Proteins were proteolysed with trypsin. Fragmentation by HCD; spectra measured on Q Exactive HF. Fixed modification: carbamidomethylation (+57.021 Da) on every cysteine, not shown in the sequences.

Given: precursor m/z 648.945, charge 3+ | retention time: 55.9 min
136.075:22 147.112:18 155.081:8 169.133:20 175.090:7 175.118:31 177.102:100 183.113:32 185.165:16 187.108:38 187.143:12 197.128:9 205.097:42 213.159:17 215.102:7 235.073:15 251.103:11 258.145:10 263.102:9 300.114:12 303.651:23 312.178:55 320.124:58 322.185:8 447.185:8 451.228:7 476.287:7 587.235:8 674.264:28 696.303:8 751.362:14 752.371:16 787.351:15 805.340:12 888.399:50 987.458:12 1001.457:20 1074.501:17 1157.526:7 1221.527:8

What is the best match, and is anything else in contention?
1) GFDVASM[+15.9949]M[+15.9949]SVTLSCDHR (confidence 0.99)

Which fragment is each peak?
mz,ion
175.118,y1
177.102,a2
187.108,SV internal
205.097,b2
215.102,DV internal
235.073,SM[+15.9949] internal
258.145,VAS internal
263.102,FD internal
312.178,y2
320.124,b3
587.235,y4
674.264,y5
787.351,y6
888.399,y7
987.458,y8
1074.501,y9
1221.527,y10

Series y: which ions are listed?
y1, y2, y4, y5, y6, y7, y8, y9 and y10.